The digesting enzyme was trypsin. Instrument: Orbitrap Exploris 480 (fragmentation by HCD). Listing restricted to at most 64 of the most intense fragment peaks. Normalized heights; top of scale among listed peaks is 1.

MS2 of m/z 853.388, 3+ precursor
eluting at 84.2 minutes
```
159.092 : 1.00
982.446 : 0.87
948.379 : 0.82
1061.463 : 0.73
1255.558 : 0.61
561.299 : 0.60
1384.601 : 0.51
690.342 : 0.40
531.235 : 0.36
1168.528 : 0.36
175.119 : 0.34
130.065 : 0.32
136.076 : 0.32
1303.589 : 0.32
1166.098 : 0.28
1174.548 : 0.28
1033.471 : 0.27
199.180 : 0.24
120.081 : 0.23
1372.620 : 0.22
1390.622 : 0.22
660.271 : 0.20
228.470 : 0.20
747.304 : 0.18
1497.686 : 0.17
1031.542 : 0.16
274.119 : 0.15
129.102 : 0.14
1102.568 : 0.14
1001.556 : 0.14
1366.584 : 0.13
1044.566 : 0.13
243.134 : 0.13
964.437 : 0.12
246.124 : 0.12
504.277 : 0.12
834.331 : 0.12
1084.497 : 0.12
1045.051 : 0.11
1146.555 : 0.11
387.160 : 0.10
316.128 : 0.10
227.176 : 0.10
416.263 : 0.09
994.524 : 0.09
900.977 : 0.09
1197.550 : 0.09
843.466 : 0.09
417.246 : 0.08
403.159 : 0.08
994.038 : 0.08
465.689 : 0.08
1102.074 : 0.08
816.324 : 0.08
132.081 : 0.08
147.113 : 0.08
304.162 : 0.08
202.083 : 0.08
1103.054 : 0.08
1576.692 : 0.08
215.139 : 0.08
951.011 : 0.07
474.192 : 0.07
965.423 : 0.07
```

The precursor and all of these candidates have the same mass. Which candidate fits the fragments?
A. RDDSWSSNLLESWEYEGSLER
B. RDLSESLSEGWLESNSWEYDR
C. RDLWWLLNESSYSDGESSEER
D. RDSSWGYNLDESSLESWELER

The answer is A. Ion matches (b and y): 23 for A, 1 for B, 2 for C and 3 for D.

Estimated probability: 99%
Annotated peaks: 136.076: immonium Y; 159.092: immonium W; 175.119: y1; 199.180: internal LL-28; 202.083: internal SN; 215.139: internal LE-28; 227.176: internal LL; 243.134: internal LE; 246.124: internal SW-28; 274.119: internal SW; 304.162: y2; 316.128: internal WE; 387.160: b3; 403.159: internal ESW; 417.246: y3; 465.689: b8-18^2; 474.192: b4; 504.277: y4; 531.235: b9^2; 561.299: y5; 660.271: b5; 690.342: y6; 747.304: b6; 816.324: b7-18; 834.331: b7; 948.379: b8; 964.437: y8-18; 965.423: y8-17; 982.446: y8; 1033.471: a9; 1061.463: b9; 1146.555: a10; 1168.528: y9; 1174.548: b10; 1255.558: y10; 1303.589: b11; 1366.584: y11-18; 1372.620: b12-18; 1384.601: y11; 1390.622: b12; 1497.686: y12; 1576.692: b13